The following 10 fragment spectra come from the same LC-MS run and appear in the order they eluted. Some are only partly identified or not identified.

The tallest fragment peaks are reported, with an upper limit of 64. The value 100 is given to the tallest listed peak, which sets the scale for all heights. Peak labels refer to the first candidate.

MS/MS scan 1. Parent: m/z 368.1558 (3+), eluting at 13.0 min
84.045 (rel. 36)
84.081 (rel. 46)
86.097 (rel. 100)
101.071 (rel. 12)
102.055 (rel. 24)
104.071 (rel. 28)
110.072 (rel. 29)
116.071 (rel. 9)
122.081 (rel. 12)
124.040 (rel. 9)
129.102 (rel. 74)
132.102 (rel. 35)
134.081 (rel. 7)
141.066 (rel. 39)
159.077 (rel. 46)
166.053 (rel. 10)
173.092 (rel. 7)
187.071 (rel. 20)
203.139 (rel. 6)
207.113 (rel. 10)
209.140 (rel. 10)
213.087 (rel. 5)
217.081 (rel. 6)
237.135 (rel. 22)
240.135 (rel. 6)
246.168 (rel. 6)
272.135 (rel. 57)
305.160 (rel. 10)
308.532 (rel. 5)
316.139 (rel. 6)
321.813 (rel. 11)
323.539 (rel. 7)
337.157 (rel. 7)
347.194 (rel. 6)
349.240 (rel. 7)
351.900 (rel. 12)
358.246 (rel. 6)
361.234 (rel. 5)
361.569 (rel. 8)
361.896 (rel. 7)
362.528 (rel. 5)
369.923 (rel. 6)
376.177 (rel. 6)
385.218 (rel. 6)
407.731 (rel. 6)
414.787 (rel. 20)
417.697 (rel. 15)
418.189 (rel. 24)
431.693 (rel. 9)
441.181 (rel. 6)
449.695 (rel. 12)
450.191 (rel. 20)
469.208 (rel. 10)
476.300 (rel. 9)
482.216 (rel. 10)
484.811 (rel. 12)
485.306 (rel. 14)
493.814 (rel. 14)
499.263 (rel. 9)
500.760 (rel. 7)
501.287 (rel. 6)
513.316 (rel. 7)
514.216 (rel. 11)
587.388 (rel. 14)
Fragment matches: {"159.077": "a2", "84.045": "imm(E-H2O)", "110.072": "imm(H)", "102.055": "imm(E)", "450.191": "y7-NH3 2+", "187.071": "b2", "101.071": "imm(Q)", "449.695": "y7-H2O 2+", "514.216": "y8-H2O 2+", "166.053": "y1", "305.160": "y5-CH4SO 2+", "469.208": "b8 2+", "337.157": "y5 2+", "217.081": "y2-CH4SO"}
Candidates, best first:
* GEQDHRVDM[Oxidation] | about even, 40%
Precursor neutral mass: 1101.446 Da

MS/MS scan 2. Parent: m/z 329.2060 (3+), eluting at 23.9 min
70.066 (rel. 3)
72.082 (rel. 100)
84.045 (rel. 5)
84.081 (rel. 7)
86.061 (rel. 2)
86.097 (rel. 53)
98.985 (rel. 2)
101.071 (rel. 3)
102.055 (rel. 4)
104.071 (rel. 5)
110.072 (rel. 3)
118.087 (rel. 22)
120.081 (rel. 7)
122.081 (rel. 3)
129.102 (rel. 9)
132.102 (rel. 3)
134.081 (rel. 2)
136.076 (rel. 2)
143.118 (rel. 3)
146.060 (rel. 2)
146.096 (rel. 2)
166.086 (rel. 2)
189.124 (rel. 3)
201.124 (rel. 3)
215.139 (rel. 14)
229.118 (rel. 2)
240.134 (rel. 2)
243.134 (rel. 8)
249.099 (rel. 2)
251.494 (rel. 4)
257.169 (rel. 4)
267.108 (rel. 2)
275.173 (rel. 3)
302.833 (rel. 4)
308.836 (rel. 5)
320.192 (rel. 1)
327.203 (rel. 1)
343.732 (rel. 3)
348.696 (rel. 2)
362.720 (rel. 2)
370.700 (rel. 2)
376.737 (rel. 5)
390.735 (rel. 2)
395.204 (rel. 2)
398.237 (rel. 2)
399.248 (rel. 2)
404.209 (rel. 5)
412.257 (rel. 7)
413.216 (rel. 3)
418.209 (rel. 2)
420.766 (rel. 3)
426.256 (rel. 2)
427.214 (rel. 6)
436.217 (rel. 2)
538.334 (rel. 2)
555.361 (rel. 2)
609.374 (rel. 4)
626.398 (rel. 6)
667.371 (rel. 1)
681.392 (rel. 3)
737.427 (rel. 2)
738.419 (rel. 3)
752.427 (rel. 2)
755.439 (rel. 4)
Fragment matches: {"72.082": "imm(V)", "86.097": "imm(L/I)", "118.087": "y1", "215.139": "a2", "243.134": "b2", "84.081": "imm(K-NH3)", "84.045": "imm(E-H2O)", "102.055": "imm(E)", "189.124": "y2", "101.071": "imm(Q)", "390.735": "b7-NH3 2+", "398.237": "y4-H2O", "426.256": "b8-NH3 2+", "399.248": "b7 2+"}
Candidates, best first:
* LEKKAVQAV | more likely than not, 70%
Precursor neutral mass: 984.596 Da

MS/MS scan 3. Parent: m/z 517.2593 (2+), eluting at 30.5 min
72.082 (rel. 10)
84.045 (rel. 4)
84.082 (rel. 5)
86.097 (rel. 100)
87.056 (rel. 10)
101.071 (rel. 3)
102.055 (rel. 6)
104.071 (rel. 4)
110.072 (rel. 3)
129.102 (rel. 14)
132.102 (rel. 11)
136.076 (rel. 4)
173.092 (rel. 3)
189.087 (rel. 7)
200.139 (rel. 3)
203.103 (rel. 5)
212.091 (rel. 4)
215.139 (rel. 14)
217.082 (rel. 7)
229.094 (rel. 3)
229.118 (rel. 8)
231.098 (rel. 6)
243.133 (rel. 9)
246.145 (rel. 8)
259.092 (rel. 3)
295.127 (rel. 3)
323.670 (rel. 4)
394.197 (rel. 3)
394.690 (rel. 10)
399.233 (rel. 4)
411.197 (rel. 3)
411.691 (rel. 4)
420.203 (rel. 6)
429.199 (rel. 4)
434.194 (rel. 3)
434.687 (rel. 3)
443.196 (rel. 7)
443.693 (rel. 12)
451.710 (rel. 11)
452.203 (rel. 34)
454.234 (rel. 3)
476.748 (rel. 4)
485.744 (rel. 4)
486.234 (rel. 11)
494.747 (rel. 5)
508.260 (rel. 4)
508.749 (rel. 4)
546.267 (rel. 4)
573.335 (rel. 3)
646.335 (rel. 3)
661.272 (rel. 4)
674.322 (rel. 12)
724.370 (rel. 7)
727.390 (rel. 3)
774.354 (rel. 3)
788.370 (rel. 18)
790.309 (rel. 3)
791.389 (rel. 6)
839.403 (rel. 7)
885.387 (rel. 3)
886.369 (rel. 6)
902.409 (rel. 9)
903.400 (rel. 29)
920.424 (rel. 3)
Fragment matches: {"86.097": "imm(L/I)", "452.203": "y8-NH3 2+", "903.400": "y8-NH3", "788.370": "b7", "215.139": "a2", "674.322": "b6", "132.102": "y1", "451.710": "b8 2+", "87.056": "imm(N)", "394.690": "b7 2+", "243.133": "b2", "902.409": "b8", "246.145": "y2", "229.118": "y2-NH3", "724.370": "b7-CH4SO", "443.196": "b8-NH3 2+", "102.055": "imm(E)", "791.389": "y7", "399.233": "b3", "508.749": "precursor-NH3 2+", "508.260": "precursor-H2O 2+", "84.045": "imm(E-H2O)", "546.267": "b4", "774.354": "y7-NH3", "885.387": "b8-NH3", "920.424": "y8", "646.335": "a6", "229.094": "internal-NN"}
Candidates, best first:
* LERM[Oxidation]GANNL | almost certain, 99%
Mods: oxidation on M4
Precursor error: +1.8 ppm
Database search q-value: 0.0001
Precursor neutral mass: 1032.504 Da

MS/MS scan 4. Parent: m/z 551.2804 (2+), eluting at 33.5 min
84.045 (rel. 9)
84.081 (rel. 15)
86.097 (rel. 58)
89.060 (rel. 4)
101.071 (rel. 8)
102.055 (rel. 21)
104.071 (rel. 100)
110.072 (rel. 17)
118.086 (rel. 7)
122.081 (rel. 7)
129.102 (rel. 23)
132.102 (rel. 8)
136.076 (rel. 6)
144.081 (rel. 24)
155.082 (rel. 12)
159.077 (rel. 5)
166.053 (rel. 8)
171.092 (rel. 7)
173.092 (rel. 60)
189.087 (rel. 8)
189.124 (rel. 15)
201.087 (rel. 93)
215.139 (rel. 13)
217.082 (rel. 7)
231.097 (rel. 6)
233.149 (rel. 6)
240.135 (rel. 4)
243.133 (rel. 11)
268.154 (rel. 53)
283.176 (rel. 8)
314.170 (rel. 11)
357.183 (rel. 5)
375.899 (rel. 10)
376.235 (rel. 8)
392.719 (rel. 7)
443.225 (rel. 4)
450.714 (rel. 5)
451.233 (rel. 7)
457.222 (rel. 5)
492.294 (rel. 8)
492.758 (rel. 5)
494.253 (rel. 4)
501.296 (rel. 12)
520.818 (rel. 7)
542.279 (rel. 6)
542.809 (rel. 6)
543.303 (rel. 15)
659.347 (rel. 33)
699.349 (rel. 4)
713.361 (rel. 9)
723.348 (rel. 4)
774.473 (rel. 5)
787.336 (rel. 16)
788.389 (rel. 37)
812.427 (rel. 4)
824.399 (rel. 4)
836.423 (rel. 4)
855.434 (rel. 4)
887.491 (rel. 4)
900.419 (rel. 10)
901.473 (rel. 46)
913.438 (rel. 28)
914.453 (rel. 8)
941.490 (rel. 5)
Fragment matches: {"201.087": "b2", "173.092": "a2", "86.097": "imm(L/I)", "901.473": "y8", "788.389": "y7", "659.347": "y6", "913.438": "b8", "102.055": "imm(E)", "189.124": "y2", "215.139": "internal-EL-CO", "243.133": "internal-EL", "314.170": "b3", "84.045": "imm(E-H2O)", "101.071": "imm(Q)", "542.279": "precursor-H2O 2+", "457.222": "b8 2+"}
Candidates, best first:
* AELEGREQVA | highly likely, 90%
Mods: none
Precursor error: +0.0 ppm
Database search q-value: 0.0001
Precursor neutral mass: 1100.546 Da

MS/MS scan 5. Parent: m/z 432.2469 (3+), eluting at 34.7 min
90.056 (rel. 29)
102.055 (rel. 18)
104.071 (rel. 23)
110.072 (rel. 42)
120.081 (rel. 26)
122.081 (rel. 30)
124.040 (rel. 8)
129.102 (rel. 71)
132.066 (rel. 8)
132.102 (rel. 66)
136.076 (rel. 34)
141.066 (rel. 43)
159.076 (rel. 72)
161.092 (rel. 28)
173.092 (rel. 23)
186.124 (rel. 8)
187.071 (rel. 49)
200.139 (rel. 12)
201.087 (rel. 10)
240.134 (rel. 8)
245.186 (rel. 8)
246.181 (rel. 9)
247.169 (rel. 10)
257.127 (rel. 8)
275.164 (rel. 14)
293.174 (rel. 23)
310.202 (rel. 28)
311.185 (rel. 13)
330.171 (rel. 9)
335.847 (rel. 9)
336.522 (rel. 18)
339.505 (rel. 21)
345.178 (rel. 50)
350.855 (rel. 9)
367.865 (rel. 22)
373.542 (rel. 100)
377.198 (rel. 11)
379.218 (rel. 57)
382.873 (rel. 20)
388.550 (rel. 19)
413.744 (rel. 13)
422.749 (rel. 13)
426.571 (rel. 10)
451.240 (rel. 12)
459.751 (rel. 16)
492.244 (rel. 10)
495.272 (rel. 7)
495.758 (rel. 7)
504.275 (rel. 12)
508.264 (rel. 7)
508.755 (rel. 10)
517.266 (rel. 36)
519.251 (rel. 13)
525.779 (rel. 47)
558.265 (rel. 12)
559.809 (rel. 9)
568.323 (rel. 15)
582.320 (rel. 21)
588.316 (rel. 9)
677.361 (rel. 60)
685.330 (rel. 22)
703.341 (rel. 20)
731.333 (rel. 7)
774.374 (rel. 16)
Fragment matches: {"132.102": "y1", "525.779": "b8 2+", "110.072": "imm(H)", "517.266": "b8-NH3 2+", "136.076": "imm(Y)", "582.320": "b9 2+", "102.055": "imm(E)", "459.751": "b7-H2O 2+", "558.265": "b4", "426.571": "precursor-NH3 3+", "245.186": "y2", "240.134": "b2-H2O"}
Candidates, best first:
* KEYHIKHNIL | highly likely, 90%
Mods: none
Precursor error: -0.4 ppm
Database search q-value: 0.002
Precursor neutral mass: 1293.719 Da

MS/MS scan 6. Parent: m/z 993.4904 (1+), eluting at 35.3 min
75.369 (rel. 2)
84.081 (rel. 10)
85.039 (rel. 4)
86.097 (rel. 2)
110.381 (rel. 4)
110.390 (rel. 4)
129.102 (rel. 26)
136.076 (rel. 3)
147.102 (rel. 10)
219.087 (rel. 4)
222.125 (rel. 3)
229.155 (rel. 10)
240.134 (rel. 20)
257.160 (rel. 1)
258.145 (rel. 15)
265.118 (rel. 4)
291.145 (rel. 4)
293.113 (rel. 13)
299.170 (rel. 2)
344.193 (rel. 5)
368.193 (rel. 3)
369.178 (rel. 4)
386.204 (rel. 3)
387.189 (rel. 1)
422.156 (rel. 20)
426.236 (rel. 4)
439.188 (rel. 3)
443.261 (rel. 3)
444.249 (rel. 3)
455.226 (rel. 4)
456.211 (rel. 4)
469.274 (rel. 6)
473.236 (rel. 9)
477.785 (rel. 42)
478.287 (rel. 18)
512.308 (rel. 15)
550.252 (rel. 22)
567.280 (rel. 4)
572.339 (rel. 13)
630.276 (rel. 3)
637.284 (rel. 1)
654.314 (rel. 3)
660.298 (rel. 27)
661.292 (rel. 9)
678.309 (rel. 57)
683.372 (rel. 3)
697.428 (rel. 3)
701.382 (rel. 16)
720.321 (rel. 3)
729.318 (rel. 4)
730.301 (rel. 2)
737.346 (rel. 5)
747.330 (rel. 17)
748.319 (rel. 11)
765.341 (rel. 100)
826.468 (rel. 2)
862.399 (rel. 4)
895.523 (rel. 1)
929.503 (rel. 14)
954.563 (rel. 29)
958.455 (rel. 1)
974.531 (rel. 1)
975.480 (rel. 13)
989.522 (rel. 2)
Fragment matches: {"765.341": "b6", "678.309": "b5", "660.298": "b5-H2O", "550.252": "b4", "422.156": "b3", "240.134": "internal-EK-H2O", "747.330": "b6-H2O", "701.382": "y6", "258.145": "internal-EK", "572.339": "y5", "293.113": "b2", "975.480": "precursor-H2O", "748.319": "b6-NH3", "84.081": "imm(K-NH3)", "229.155": "y2", "473.236": "internal-EKQS", "344.193": "internal-KQS", "737.346": "a6", "426.236": "y4-H2O", "265.118": "a2", "369.178": "internal-EEK-H2O", "862.399": "b7", "386.204": "internal-EKQ", "136.076": "imm(Y)", "683.372": "y6-H2O", "444.249": "y4", "368.193": "internal-EKQ-H2O", "86.097": "imm(L/I)", "257.160": "internal-KQ", "387.189": "internal-EEK"}
Candidates, best first:
* YEEKQSPL | almost certain, 99%
Mods: none
Precursor error: +1.7 ppm
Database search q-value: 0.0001
Precursor neutral mass: 992.483 Da

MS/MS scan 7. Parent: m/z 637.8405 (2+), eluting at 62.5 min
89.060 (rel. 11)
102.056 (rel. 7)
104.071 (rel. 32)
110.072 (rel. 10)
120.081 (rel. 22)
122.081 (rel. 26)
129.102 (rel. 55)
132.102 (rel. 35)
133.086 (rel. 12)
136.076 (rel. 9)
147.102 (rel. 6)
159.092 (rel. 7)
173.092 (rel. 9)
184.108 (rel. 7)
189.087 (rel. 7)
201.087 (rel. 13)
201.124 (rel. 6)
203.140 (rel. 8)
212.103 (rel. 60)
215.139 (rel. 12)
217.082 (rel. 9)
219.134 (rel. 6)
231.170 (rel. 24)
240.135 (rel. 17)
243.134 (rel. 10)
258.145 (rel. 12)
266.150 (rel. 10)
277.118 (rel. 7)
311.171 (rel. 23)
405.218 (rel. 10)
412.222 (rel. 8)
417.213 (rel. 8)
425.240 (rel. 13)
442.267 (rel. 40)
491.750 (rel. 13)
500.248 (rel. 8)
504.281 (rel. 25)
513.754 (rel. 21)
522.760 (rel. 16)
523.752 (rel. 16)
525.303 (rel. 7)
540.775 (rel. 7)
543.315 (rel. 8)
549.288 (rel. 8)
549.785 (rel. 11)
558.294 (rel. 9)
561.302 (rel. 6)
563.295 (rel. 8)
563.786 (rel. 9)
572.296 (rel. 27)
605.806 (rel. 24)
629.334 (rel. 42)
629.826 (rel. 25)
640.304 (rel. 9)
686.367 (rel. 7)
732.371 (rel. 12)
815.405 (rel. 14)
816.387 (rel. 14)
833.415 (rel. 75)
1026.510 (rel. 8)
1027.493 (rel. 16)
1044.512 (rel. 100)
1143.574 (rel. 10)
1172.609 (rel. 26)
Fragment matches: {"1044.512": "b10", "833.415": "b8", "212.103": "internal-PN", "629.334": "precursor-NH3 2+", "442.267": "y4", "132.102": "y1", "572.296": "b11 2+", "504.281": "b4", "231.170": "y2", "311.171": "internal-PNV", "120.081": "imm(F)", "513.754": "b10-H2O 2+", "240.135": "b2-H2O", "1027.493": "b10-NH3", "522.760": "b10 2+", "815.405": "b8-H2O", "816.387": "b8-NH3", "425.240": "y4-NH3", "732.371": "b7", "258.145": "b2", "405.218": "b3", "1143.574": "b11", "563.786": "b11-NH3 2+", "412.222": "internal-TPNV", "563.295": "b11-H2O 2+", "417.213": "b8 2+", "543.315": "y5", "1026.510": "b10-H2O", "102.056": "imm(E)", "277.118": "internal-EF", "184.108": "internal-PN-CO", "525.303": "y5-H2O", "561.302": "b5"}
Candidates, best first:
* KEFVGGNTPNVL | almost certain, 99%
Mods: none
Precursor error: -0.2 ppm
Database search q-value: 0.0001
Precursor neutral mass: 1273.666 Da

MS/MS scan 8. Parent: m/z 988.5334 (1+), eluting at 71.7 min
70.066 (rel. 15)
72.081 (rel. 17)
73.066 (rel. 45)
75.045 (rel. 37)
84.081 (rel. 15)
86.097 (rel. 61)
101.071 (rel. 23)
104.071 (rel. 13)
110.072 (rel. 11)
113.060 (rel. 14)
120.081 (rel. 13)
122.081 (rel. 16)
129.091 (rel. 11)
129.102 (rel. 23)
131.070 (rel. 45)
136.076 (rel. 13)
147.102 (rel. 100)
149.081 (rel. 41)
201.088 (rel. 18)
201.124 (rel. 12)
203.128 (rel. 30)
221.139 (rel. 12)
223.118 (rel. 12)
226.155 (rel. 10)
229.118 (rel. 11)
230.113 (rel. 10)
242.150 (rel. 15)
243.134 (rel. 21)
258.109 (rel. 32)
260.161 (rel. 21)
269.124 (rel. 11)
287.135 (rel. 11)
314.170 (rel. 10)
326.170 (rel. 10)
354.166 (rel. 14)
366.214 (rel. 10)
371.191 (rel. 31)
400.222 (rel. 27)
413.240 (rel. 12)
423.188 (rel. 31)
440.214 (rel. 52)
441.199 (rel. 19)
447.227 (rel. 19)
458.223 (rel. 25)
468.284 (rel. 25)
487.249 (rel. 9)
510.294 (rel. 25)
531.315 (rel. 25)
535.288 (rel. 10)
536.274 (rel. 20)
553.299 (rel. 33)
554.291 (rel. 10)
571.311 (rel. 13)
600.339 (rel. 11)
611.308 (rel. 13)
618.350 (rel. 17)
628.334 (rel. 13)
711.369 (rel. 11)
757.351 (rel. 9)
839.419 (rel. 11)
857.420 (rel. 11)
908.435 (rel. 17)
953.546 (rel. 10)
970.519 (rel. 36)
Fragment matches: {"86.097": "imm(L/I)", "440.214": "b4-H2O", "970.519": "precursor-H2O", "553.299": "b5-H2O", "258.109": "b2", "371.191": "b3", "400.222": "y4-H2O", "458.223": "b4", "531.315": "y5", "101.071": "a1", "260.161": "y2", "441.199": "b4-NH3", "618.350": "y6", "242.150": "y2-H2O", "611.308": "b6-NH3", "628.334": "b6", "571.311": "b5", "600.339": "y6-H2O", "269.124": "internal-GTQ-H2O", "287.135": "internal-GTQ", "839.419": "b8-H2O", "857.420": "b8", "711.369": "b7-H2O", "230.113": "a2", "554.291": "b5-NH3"}
Candidates, best first:
* QEISIGTQI | almost certain, 99%
Mods: none
Precursor error: +2.5 ppm
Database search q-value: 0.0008
Precursor neutral mass: 987.526 Da

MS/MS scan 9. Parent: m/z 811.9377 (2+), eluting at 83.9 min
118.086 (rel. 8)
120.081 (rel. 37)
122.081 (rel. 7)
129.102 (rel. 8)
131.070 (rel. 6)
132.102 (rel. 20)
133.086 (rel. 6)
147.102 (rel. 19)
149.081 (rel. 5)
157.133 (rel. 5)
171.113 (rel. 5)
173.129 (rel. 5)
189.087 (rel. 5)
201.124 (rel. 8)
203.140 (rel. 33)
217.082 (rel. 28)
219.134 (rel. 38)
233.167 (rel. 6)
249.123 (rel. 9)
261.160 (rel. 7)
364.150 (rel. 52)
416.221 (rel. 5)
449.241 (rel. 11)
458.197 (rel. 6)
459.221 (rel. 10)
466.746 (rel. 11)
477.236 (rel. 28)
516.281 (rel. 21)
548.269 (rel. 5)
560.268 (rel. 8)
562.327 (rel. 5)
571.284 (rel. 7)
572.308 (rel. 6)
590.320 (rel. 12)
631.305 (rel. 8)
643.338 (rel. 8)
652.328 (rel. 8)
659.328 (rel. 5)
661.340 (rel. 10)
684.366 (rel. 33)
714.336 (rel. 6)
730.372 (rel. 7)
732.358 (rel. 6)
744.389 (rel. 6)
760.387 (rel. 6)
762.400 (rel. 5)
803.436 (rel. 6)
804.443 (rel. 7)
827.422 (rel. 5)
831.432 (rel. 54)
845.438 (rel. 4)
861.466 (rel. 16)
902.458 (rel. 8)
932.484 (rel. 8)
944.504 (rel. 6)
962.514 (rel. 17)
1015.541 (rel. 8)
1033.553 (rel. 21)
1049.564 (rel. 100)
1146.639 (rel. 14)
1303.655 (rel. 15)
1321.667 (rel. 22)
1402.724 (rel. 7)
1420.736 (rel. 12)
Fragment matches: {"364.150": "b3", "120.081": "imm(F)", "203.140": "y2", "217.082": "b2", "477.236": "b4", "1321.667": "b13", "1033.553": "y11", "132.102": "y1", "962.514": "y10", "861.466": "y9", "1303.655": "b13-H2O", "1146.639": "y12", "1420.736": "b14", "590.320": "b5", "449.241": "a4", "459.221": "b4-H2O", "661.340": "b13 2+", "652.328": "b13-H2O 2+", "1015.541": "y11-H2O", "201.124": "internal-TV", "643.338": "b6-H2O", "1402.724": "b14-H2O", "804.443": "y8", "261.160": "internal-FI", "744.389": "b7-H2O", "233.167": "internal-FI-CO", "572.308": "b5-H2O", "944.504": "y10-H2O", "171.113": "internal-VA", "762.400": "b7", "189.087": "a2", "173.129": "internal-TV-CO", "562.327": "a5"}
Candidates, best first:
* SEFILATGSADKTVAL | almost certain, 99%
Mods: none
Precursor error: +2.8 ppm
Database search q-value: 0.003
Precursor neutral mass: 1621.861 Da

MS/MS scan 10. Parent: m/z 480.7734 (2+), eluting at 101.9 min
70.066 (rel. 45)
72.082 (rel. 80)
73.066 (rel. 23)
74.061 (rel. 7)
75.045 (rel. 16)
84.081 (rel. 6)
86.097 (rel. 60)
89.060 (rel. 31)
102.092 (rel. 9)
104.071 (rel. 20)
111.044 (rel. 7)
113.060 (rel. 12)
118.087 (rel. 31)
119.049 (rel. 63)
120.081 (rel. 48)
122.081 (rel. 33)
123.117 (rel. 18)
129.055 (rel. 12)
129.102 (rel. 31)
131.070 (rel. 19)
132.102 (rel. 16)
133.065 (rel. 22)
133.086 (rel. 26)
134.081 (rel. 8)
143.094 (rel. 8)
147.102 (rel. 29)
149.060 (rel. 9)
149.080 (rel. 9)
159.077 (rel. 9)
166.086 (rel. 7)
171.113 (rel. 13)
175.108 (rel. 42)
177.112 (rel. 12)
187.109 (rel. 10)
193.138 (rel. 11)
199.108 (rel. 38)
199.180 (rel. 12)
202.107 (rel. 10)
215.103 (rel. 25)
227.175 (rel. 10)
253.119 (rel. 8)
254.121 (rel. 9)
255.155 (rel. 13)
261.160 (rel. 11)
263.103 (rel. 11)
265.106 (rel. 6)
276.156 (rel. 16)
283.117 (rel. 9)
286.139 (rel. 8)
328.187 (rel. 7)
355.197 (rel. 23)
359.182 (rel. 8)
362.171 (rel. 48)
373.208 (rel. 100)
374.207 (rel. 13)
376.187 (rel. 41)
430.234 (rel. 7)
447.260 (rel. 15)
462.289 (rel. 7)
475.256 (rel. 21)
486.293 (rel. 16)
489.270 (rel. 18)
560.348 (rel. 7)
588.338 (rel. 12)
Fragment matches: {"373.208": "y4", "72.082": "imm(V)", "86.097": "imm(L/I)", "120.081": "imm(F)", "362.171": "b3", "70.066": "imm(P)", "175.108": "y2", "376.187": "internal-DFL", "199.108": "internal-PT", "118.087": "y1", "215.103": "b2", "355.197": "y4-H2O", "475.256": "b4", "489.270": "internal-DFLL", "276.156": "y3", "486.293": "y5", "447.260": "a4", "171.113": "internal-PT-CO", "588.338": "b5", "199.180": "internal-LL-CO", "263.103": "internal-DF", "261.160": "internal-FL", "187.109": "a2", "227.175": "internal-LL", "159.077": "internal-TG", "74.061": "imm(T)", "560.348": "a5"}
Candidates, best first:
* VDFLLPTGV | almost certain, 99%
Mods: none
Precursor error: -0.6 ppm
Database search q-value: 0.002
Precursor neutral mass: 959.532 Da

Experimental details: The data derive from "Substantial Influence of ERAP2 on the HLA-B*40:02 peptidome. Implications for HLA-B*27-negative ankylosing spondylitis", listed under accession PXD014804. The sample was obtained from Homo sapiens. The sample: strain: HMy2.C1R transfected with HLA-B*40:02; material: B lymphoblastoid cells; extract: HLA class I-bound peptides (W6/32 immunoaffinity, acid elution). The peptides went into the measurement without being digested by a protease. Precursors were fragmented using HCD; instrument: Q Exactive.